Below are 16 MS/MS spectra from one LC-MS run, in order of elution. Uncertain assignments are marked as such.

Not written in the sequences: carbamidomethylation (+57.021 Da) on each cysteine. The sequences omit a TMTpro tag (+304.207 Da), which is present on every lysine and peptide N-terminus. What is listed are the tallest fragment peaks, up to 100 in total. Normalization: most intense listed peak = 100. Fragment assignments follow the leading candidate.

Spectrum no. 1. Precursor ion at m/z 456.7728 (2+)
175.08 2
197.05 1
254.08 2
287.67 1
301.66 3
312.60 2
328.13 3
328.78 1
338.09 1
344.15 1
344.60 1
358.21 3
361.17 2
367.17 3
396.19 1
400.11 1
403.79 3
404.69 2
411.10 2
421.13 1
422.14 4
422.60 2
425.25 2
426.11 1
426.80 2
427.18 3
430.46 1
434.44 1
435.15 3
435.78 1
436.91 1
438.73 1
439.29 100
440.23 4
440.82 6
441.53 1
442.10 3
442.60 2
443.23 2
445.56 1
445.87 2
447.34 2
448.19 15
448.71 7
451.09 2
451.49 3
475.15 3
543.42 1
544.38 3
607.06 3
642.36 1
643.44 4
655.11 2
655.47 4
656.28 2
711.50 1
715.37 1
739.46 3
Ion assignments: none made
Interpretation: unidentified

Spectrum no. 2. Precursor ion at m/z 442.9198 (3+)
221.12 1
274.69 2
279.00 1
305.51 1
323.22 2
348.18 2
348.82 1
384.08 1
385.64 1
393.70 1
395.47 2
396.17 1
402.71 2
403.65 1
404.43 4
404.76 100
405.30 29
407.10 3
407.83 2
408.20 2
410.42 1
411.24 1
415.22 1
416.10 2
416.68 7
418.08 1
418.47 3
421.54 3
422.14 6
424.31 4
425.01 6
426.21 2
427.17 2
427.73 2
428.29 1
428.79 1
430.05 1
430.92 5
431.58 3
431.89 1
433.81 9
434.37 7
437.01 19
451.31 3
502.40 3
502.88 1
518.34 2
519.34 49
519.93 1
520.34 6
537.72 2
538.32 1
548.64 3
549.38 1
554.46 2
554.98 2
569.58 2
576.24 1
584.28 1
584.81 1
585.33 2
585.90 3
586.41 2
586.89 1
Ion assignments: none made
Interpretation: none found

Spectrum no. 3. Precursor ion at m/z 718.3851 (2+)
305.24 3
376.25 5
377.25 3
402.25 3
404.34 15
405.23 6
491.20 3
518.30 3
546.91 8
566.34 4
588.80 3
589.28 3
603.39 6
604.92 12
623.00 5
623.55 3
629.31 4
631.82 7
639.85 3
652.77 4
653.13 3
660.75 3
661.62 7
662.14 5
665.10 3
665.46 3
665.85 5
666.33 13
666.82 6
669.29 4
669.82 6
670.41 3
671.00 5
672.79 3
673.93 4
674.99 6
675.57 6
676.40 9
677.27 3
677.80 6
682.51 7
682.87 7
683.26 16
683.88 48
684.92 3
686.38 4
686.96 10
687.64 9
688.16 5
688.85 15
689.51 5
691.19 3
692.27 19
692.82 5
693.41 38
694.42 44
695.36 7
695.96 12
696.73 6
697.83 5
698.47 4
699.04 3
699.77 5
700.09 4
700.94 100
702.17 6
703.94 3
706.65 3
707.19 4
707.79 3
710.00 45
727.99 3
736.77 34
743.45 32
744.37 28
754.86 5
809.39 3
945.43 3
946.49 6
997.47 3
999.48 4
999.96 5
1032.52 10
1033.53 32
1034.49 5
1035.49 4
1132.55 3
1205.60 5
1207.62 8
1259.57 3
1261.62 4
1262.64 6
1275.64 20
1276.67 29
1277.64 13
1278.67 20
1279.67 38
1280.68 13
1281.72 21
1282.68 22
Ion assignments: y6 = 693.41, b4 = 743.45, b1 = 404.34, y9 = 1032.52, y6-NH3 = 676.40, a1 = 376.25, b9 = 1261.62, y6-NH3 isotope = 677.27, b2 = 491.20, y4 = 402.25, y8 = 945.43
Interpretation: VSHDQYGLGR, 90%
Protein match: Uncharacterized protein (KY5_1815c, A0A291Q5S4)
Species: Streptomyces formicae

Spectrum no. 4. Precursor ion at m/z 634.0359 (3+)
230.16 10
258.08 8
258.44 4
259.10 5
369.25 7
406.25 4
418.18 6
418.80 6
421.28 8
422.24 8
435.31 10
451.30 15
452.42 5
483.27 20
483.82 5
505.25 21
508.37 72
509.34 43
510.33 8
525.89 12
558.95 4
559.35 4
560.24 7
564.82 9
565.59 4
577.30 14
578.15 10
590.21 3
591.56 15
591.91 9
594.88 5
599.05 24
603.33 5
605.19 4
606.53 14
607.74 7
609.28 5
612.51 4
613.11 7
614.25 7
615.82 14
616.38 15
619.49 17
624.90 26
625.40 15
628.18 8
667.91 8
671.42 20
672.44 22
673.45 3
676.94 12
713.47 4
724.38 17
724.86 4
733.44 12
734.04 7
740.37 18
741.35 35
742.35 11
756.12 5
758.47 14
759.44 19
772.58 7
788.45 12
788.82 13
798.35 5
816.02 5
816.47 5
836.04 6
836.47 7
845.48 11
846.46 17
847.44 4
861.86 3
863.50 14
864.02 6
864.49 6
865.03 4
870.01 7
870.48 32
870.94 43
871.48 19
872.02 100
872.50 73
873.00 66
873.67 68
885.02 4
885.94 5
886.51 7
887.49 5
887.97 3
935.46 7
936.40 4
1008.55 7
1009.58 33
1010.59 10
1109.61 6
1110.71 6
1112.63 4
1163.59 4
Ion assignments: b9(2+) = 863.50, b7(2+) = 733.44, b6(2+) = 676.94, y3 = 435.31, b4(2+) = 564.82, b6-H2O(2+) = 667.91, y7 = 935.46, b2 = 836.47, y9 = 1163.59, y7 isotope = 936.40
Interpretation: KVEYHSIPYR, 65%

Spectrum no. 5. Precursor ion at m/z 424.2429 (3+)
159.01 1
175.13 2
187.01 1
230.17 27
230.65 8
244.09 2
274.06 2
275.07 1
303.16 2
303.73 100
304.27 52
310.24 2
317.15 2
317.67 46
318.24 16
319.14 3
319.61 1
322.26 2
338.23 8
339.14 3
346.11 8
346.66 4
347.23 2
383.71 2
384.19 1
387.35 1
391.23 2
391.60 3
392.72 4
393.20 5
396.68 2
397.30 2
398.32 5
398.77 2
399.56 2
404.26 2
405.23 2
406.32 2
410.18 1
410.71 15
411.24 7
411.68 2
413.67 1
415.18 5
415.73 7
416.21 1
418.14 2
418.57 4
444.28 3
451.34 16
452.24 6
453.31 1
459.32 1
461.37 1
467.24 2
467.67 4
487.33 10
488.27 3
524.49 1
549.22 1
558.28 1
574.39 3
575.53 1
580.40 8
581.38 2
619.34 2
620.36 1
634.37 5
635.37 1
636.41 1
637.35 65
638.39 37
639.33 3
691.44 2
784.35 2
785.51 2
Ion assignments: none made
Interpretation: no confident match

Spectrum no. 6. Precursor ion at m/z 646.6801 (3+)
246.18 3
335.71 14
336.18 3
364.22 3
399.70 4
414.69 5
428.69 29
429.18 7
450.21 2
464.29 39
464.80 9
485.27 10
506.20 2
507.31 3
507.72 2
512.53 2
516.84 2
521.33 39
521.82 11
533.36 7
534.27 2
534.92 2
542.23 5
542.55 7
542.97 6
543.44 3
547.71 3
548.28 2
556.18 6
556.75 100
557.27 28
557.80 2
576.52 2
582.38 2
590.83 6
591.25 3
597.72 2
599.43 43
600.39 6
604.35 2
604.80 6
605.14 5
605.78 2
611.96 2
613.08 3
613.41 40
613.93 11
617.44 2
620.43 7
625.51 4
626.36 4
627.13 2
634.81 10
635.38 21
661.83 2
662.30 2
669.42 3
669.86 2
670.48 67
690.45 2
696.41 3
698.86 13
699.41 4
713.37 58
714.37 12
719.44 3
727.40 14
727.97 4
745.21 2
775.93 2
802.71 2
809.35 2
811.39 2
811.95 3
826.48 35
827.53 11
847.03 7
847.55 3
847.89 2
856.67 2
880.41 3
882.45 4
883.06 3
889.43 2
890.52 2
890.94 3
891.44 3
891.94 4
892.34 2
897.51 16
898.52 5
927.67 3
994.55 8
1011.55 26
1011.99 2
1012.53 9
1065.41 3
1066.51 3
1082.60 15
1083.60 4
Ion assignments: b7(2+) = 556.75, b9(2+) or b3 = 670.48, y8 = 713.37, y7 = 599.43, b8(2+) = 613.41, b5(2+) = 464.29, b6(2+) = 521.33, y9 = 826.48, b4(2+) = 428.69, y11 = 1011.55, y10 = 897.51, y12 = 1082.60, b11(2+) = 727.40, b3(2+) = 335.71, b10(2+) = 698.86, y8 isotope = 714.37, y9 isotope = 827.53, y13(2+) = 634.81, y5 = 485.27, y11-NH3 = 994.55, b14(2+) = 847.03, b2 = 533.36, y7 isotope = 600.39, y10 isotope = 898.52, b15(2+) = 882.45, y12 isotope = 1083.60, y2 = 246.18, b2 isotope = 534.27
Interpretation: VEHWANALNGGPAAAR, 99%

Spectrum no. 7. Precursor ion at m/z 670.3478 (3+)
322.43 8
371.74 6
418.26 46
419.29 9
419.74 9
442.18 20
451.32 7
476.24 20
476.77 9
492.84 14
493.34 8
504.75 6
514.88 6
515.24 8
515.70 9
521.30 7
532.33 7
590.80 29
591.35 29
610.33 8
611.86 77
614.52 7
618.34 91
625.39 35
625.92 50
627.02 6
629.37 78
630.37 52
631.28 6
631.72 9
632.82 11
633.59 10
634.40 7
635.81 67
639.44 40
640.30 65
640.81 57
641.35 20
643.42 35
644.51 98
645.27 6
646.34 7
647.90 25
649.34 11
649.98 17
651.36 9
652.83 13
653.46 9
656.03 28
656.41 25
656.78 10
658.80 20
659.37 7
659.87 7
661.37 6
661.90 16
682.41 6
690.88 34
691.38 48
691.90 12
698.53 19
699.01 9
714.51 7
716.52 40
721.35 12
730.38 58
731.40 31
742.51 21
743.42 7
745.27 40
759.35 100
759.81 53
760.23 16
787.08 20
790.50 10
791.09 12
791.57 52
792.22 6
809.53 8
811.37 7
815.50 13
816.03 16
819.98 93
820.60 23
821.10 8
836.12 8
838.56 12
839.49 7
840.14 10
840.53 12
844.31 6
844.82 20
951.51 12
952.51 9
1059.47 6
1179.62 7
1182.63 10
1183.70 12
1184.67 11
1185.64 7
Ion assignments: y6 = 629.37, b10(2+) = 640.30, y7 = 730.38, b11(2+) = 690.88, y7 isotope = 731.40, b9(2+) = 590.80, b14-H2O(2+) = 816.03, b6 = 951.51, b5 = 838.56, b6 isotope = 952.51, y5-NH3 = 515.24, b2 = 493.34, b5 isotope = 839.49, y5 = 532.33, y8-H2O = 811.37
Interpretation: TSTMLIGDGVTPGNEGR, 90%
Protein match: Alanine--tRNA ligase (alaS, A0A291Q3J4)
Species: Streptomyces formicae

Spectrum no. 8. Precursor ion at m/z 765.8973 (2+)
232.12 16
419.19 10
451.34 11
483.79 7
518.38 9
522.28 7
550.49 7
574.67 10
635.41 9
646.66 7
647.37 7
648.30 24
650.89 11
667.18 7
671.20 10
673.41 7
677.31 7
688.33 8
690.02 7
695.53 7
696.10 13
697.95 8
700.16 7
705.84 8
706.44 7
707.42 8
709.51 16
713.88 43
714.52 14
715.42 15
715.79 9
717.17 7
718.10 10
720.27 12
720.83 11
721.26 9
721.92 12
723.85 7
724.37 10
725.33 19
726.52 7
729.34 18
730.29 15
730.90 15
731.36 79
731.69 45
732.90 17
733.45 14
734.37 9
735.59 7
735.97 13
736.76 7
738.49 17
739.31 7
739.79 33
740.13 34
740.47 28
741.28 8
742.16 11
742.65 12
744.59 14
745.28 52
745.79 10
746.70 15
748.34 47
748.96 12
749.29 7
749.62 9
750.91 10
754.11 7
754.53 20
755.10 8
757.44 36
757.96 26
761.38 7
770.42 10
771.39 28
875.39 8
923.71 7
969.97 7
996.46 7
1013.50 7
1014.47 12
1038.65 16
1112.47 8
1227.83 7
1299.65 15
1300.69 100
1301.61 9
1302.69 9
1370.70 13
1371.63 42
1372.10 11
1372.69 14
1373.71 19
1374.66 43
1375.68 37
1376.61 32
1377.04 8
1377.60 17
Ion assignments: y2 = 232.12, b8 = 1299.65, a4 = 733.45, y6 = 770.42, b1 = 419.19, b2 = 518.38, y9 = 1112.47, y8-NH3 = 996.46, y8 = 1013.50, b4 = 761.38
Interpretation: NVQDLYFDGR, 35%

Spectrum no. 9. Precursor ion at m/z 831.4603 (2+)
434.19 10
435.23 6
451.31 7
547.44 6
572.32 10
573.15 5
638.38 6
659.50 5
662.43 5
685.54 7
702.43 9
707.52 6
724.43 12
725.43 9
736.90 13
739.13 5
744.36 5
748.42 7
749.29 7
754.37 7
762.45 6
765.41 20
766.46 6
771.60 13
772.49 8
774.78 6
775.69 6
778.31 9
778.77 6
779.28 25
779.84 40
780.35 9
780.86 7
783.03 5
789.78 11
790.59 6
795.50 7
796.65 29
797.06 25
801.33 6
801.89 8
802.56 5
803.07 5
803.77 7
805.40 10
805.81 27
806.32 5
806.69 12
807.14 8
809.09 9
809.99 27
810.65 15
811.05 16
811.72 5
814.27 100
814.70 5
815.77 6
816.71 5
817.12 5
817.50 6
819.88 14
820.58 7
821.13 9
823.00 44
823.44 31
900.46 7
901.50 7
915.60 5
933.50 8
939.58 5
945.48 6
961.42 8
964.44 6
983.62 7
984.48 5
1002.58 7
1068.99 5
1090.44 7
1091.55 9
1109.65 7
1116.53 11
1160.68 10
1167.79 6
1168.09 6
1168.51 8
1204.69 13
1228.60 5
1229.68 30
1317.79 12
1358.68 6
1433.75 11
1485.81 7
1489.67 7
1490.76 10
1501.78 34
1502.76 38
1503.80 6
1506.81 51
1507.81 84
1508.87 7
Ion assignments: precursor-NH3(2+) = 823.44, b1 = 434.19, y5 = 572.32, a5 = 805.40, b6 = 961.42, y9-H2O = 983.62, b7 = 1090.44, y8 = 900.46, b4 = 762.45, b2 = 547.44, b4-H2O = 744.36, y11 = 1228.60
Interpretation: ELNTAQEILNGR, 30%

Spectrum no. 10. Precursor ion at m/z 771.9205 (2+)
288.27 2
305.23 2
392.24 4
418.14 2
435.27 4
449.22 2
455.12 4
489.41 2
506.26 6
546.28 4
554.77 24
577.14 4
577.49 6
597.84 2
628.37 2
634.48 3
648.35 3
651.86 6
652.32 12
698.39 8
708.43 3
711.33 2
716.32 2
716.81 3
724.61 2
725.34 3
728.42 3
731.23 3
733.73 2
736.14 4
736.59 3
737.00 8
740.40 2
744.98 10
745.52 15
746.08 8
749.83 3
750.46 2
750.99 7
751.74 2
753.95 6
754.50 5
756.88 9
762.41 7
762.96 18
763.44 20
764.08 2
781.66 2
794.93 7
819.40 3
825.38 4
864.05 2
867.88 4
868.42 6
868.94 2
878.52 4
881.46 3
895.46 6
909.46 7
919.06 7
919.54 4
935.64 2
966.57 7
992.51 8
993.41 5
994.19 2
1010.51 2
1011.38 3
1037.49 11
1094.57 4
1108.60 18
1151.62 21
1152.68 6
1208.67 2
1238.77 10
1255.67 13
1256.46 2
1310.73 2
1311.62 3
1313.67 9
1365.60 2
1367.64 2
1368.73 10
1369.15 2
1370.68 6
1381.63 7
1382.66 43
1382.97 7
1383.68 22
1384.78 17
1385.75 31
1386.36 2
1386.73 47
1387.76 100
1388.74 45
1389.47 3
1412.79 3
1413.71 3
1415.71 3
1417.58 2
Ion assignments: y10 = 1151.62, precursor-H2O(2+) = 762.96, b8 = 1108.60, b5-NH3 = 745.52, b9 = 1255.67, b7 = 1037.49, b9-NH3 = 1238.77, b10 = 1368.73, b5 = 762.41, y8 = 966.57, b6 = 909.46, b3 = 577.49, y7 = 895.46, y10 isotope = 1152.68, y4 = 506.26, b1 = 392.24, y9 = 1094.57, y7-NH3 = 878.52, y3 = 435.27, b4 = 648.35, y5 = 634.48, a6 = 881.46, y2 = 288.27, b2 = 449.22
Interpretation: SGQANFQAFLR, 99%
Protein match: Uncharacterized protein (KY5_4213, A0A291QBZ8)
Species: Streptomyces formicae

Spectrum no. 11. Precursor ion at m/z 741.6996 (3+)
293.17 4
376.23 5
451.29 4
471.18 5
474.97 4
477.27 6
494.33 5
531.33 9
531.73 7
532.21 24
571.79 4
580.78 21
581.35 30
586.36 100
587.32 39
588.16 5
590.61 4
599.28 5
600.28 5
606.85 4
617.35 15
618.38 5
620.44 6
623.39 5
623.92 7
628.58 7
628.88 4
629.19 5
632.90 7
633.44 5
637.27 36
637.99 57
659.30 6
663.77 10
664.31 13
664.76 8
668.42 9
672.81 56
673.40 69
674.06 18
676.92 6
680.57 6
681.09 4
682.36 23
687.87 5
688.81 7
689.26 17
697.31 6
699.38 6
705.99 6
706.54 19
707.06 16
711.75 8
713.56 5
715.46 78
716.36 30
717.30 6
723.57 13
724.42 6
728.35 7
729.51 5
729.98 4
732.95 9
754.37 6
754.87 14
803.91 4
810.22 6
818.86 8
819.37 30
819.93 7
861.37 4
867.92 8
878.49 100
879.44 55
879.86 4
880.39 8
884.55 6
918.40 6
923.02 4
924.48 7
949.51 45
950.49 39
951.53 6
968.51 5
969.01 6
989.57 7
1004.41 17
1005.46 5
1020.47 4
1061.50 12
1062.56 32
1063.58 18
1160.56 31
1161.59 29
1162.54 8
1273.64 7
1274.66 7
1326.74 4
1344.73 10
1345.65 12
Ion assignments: none made
Interpretation: unassigned

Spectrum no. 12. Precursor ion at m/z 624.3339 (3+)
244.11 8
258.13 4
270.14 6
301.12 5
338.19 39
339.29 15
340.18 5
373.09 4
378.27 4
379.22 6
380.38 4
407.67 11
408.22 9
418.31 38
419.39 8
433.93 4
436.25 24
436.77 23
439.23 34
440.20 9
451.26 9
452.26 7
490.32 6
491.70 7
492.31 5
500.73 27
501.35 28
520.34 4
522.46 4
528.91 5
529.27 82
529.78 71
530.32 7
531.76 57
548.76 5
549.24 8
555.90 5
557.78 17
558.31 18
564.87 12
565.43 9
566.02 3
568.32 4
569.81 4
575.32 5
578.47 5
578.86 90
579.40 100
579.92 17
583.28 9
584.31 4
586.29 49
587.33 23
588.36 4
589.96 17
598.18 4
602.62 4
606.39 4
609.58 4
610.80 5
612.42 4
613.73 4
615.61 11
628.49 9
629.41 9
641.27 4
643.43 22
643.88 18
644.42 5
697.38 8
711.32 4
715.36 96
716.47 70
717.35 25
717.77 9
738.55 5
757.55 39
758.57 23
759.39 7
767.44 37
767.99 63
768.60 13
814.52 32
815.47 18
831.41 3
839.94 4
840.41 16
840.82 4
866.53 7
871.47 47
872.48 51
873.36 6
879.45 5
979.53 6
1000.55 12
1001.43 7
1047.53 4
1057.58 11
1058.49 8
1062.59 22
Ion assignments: y5 = 715.36, b9(2+) = 578.86, y9(2+) or b8(2+) = 529.27, y4 = 586.29, y7 = 871.47, y2 = 338.19, b4 = 757.55, b1 = 418.31, b12(2+) = 767.44, y3 = 439.23, b5 or y6 = 814.52, y8(2+) or b7(2+) = 500.73, y7(2+) = 436.25, b4 isotope = 758.57, y4 isotope = 587.33, b10(2+) = 643.43, y10(2+) = 557.78, b7 or y8 = 1000.55, b8 or y9 = 1057.58, y3 isotope = 440.20, b3 = 628.49, b1 isotope = 419.39, y5-H2O = 697.38, y4-H2O = 568.32
Interpretation: LPLEGGEGVEFTYR, 99%
Protein match: Glycogen debranching enzyme (KY5_2555c, A0A291Q7W4)
Species: Streptomyces formicae

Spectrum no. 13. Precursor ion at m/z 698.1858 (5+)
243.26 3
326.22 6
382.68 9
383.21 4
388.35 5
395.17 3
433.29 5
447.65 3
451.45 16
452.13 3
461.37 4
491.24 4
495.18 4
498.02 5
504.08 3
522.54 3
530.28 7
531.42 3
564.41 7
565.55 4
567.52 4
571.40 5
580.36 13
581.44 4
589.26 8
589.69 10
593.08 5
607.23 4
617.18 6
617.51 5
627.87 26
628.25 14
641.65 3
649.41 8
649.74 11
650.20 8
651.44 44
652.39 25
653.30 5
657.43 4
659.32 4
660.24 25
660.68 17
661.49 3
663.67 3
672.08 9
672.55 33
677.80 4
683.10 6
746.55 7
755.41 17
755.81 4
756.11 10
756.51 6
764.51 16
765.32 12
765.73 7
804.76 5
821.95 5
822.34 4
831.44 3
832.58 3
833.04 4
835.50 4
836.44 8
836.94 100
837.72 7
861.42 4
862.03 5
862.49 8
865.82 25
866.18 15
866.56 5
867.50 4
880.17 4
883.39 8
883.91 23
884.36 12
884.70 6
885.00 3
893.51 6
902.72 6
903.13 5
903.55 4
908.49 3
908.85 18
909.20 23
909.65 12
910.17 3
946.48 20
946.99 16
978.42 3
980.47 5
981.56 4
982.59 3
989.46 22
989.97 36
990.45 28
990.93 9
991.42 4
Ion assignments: y20(3+) = 836.94, b3 = 651.44, y18(2+) = 989.97, y17(3+) = 627.87, y21(3+) = 865.82, y18(3+) = 660.24, y16(2+) = 883.91, y23(3+) = 946.48, y22(3+) = 908.85, b8(2+) = 755.41, b4 = 764.51, b2 = 580.36, y16(3+) = 589.69, b5 = 893.51, b1 = 433.29
Interpretation: QFALESPKPDPADALDHLYATGLRPR, 95%
Protein match: Acetoin dehydrogenase E1 component alpha-subunit (KY5_0304, A0A291Q158)
Species: Streptomyces formicae

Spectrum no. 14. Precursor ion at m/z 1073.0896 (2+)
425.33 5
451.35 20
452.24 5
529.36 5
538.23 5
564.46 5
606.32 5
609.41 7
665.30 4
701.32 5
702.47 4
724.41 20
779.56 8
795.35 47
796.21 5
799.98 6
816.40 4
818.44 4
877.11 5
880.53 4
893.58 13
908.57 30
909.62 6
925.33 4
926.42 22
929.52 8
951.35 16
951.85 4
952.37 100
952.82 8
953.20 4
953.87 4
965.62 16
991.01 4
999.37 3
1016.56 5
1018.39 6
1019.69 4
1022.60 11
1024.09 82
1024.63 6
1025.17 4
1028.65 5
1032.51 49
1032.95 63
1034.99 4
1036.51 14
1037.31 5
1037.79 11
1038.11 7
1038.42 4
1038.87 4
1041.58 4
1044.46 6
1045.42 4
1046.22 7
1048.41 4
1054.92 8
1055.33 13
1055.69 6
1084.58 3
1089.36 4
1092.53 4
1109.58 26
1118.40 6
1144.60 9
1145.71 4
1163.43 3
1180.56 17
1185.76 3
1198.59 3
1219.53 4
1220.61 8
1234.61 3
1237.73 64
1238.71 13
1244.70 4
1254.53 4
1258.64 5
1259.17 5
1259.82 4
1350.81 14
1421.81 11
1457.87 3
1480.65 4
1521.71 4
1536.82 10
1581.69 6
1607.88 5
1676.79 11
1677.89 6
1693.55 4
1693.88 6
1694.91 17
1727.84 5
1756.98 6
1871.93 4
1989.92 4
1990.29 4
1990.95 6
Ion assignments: none made
Interpretation: no confident match

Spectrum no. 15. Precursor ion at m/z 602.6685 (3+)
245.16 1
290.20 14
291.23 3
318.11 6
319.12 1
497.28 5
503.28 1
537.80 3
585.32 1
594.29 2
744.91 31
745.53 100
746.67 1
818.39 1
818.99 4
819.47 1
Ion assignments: none made
Interpretation: no peptide assigned

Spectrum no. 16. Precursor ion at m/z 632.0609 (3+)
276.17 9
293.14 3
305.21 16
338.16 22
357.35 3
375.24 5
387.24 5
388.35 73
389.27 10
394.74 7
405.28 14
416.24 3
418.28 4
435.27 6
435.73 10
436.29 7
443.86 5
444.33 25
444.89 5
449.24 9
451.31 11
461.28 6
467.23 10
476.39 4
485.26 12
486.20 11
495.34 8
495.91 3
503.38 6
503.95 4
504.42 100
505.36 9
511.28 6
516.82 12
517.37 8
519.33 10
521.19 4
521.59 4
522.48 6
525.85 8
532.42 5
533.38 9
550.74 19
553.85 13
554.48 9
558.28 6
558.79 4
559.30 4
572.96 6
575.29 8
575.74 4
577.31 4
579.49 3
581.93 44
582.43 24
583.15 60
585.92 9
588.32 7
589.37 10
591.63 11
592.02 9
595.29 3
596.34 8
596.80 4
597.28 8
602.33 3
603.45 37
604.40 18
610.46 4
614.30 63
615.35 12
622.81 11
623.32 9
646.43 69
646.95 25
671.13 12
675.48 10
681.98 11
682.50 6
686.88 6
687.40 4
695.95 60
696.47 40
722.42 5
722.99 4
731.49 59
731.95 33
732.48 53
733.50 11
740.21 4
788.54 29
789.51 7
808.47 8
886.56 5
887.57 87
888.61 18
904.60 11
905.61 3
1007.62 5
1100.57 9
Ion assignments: none made
Interpretation: unidentified

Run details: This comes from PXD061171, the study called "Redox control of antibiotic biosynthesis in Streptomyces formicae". Derived from Streptomyces formicae. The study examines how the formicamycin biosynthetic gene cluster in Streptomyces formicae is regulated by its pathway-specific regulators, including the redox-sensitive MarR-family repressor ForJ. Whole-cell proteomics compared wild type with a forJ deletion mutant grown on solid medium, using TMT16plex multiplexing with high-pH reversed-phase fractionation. Sample details: material: whole-cell biomass; medium: SFM agar; time: 5 days growth. Digested with trypsin. Peptides were fragmented with CID and the spectra were recorded on Orbitrap Eclipse. The fragment scans are low resolution (about ±0.5 m/z).